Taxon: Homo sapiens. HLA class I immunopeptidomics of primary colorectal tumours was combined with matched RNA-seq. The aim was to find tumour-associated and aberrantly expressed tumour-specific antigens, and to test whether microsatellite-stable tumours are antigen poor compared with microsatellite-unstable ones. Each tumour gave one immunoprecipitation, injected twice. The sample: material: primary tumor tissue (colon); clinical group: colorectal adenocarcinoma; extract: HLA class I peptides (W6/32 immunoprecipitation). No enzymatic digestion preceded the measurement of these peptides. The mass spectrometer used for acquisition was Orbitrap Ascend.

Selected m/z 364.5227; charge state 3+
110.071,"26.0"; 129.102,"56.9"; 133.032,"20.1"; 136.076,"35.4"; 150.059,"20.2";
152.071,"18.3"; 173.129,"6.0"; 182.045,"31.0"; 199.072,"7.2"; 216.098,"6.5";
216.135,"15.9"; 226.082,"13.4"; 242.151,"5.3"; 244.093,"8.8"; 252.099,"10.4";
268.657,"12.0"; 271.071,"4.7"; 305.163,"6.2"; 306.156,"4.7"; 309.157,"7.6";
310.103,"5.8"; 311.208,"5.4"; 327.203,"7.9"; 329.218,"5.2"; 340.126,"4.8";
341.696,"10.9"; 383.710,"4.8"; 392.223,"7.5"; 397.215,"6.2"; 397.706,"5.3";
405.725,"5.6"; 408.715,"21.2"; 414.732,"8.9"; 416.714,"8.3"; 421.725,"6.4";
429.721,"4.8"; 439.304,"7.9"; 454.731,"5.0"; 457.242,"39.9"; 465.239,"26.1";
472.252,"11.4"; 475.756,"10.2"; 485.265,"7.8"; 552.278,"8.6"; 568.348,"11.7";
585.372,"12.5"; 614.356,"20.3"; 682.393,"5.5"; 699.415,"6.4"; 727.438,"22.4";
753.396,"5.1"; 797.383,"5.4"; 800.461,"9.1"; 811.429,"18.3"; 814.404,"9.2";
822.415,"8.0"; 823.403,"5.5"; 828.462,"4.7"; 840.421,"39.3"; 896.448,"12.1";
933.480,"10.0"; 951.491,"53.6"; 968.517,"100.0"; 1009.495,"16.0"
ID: KSKIQNENM
Match probability: 90%
Modifications: none | Precursor mass error: +2.0 ppm | Protein match: Retroelement silencing factor 1 (RESF1, Q9HCM1) | Protein positions: 574-582 | Taxon: Homo sapiens | Precursor neutral mass: 1090.546 Da
Explained peaks:
150.059,y1
216.135,b2
585.372,b5
699.415,b6
828.462,b7
414.732,b7^2
327.203,b3-NH3
439.304,b4-H2O
568.348,b5-NH3
682.393,b6-NH3
341.696,b6-NH3^2
811.429,b7-NH3
405.725,b7-H2O^2
800.461,a7